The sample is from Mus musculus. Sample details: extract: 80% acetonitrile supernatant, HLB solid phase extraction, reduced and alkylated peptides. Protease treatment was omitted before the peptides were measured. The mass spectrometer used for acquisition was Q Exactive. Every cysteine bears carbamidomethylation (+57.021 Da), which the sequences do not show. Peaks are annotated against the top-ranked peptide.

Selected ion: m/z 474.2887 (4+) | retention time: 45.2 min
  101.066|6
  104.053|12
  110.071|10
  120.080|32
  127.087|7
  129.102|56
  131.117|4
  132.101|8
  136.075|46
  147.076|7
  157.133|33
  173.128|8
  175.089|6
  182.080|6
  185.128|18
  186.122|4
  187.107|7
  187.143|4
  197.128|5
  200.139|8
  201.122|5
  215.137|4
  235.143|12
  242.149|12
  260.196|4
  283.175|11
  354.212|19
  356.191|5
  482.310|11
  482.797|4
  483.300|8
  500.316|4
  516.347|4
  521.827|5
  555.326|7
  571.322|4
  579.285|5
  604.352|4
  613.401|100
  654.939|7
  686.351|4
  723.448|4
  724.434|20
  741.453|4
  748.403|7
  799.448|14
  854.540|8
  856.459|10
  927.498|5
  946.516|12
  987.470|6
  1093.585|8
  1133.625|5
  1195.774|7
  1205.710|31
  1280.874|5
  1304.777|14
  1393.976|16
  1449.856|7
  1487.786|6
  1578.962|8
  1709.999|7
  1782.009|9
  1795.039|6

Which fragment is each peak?
132.101 y1 | 260.196 y2 | 516.347 y5 | 613.401 y6 | 741.453 y7 | 854.540 y8 | 1578.962 y14 | 1709.999 y15 | 185.128 b2 | 799.448 b7 | 724.434 y7-NH3 | 157.133 a2 | 283.175 int(PGK) | 354.212 int(PGKA) | 356.191 int(LQN) | 482.310 int(PGKAK) | 104.053 immonium M

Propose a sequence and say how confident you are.
LAMKLQNLQLQPGKAKL [0.99]

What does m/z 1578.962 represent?
The ion observed at m/z 1578.962 is y14. It represents the last 14 residues (KLQNLQLQPGKAKL), charge 1+.

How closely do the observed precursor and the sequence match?
The calculated m/z equals 474.2881; accordingly, the error equals +1.2 ppm.